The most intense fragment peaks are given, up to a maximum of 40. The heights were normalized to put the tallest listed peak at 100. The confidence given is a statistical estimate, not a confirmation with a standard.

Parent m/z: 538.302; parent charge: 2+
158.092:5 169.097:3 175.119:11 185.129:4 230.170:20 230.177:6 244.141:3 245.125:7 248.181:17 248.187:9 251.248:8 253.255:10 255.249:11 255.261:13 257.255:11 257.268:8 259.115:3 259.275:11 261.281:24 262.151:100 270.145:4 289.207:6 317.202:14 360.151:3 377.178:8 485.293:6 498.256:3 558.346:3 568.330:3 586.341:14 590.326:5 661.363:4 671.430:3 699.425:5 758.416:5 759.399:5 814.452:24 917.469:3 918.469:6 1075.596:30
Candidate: [+229.1629]-PGTESISR
How sure: 0.35
Next best: other - 0.65
Peak identities: 175.12 (y1) | 262.15 (y2) | 485.29 (b3) | 814.45 (b6) | 158.09 (y1-NH3) | 244.14 (y2-H2O) | 245.13 (y2-NH3) | 1075.60 (precursor) | 230.17 (cleaved tag)

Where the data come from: Derived from Spondylus gaederopus. Shell powder demineralised in cold acetic acid; acid-soluble and insoluble matrices combined, FASP trypsin digestion, C18 cleanup, TMT 11-plex labelling and pooling; EASY-nLC 1200 with Q Exactive HF-X, 77 min gradient, DDA top 10. Recorded for this sample: material: shell powder; extract: intracrystalline proteins, acid-soluble and acid-insoluble matrix combined; treatment: artificial ageing by heating at 110 °C; tmt channels: heating times 0, 1, 2, 4, 8, 16, 24, 48, 96, 240 h plus blank. Proteins were cut into peptides with trypsin.